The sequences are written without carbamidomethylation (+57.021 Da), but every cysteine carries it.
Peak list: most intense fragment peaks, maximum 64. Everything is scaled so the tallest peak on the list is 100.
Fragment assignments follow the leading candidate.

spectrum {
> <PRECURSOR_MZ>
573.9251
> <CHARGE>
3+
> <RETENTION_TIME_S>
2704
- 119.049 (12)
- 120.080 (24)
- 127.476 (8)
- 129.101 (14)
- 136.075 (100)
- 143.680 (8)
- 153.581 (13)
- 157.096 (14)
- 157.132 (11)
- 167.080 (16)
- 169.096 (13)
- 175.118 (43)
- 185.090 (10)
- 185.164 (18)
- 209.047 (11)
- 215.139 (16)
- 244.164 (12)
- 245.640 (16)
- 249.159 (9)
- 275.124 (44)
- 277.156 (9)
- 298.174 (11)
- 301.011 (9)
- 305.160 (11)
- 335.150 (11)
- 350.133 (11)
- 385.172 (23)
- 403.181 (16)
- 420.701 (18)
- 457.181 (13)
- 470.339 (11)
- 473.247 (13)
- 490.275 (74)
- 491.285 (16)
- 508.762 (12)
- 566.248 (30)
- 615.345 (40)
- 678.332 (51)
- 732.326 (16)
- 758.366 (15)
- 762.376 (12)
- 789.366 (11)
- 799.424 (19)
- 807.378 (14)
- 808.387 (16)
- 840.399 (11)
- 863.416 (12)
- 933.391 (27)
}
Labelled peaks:
m/z 175.118: y1
m/z 490.275: y4
m/z 245.640: y4^2
m/z 678.332: y6
m/z 807.378: y7
m/z 275.124: b2
m/z 403.181: b3
m/z 566.248: b4
m/z 305.160: y2-NH3
m/z 473.247: y4-NH3
m/z 789.366: y7-H2O
m/z 385.172: b3-H2O
m/z 732.326: b6-H2O
m/z 157.096: internal PS-CO
m/z 167.080: internal PS-H2O
m/z 169.096: internal PA
m/z 185.090: internal PS
m/z 350.133: internal YEG
m/z 120.080: imm(F)
m/z 136.075: imm(Y)
Rank 1: HHQYPSYEGMPAFR
Conf.: high, 99%
Modified residues: none; Chemical formula: C78H106N22O21S; Monoisotopic mass: 1718.7624 Da; Mass error: -5.2 ppm; Backbone bonds with an ion: 7 of 13; Protein: Aminotransferase (dapL, A0A0K2G7A0); Location: 66-79; Neutral mass: 1718.753 Da

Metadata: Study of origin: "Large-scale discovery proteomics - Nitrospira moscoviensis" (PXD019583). Sample species: Nitrospira moscoviensis. Sample conditions: run type: fraction series; strain: M-1; genome: NZ_CP011801.1; material: cells; medium: NOB mineral salts medium with nitrite; setting: membrane bioreactor, steady state; extract: soluble protein fraction, high pH reversed-phase fractionated; fraction: high pH fraction 8. The proteins were cleaved with trypsin. Source instrument: Q Exactive.